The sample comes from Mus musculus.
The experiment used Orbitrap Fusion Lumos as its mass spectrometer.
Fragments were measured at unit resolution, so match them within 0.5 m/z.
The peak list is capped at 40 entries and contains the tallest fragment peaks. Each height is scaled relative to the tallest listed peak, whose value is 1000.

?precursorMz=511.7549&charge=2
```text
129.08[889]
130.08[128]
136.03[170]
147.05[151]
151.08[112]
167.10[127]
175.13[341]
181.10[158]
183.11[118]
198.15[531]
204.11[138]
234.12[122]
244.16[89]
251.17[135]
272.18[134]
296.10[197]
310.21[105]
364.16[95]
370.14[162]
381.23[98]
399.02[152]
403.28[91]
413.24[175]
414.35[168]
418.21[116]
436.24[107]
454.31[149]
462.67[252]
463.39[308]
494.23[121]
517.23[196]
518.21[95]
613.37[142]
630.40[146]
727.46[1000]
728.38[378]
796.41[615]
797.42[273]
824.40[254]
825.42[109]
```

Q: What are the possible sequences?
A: KS[Phospho]PIVNER - 0.99

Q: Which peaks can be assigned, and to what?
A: y6 727.46, y7-H3PO4 796.41, b2-H3PO4 198.15, y6 iso1 728.38, y1 175.13, y7-H3PO4 iso1 797.42, parent-H3PO4++ 462.67, b2 296.10, y4 517.23, y5 630.40, y5-NH3 613.37, y3 418.21

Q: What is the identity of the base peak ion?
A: That's y6 at m/z 727.46, in other words the last 6 residues (PIVNER), charge 1+.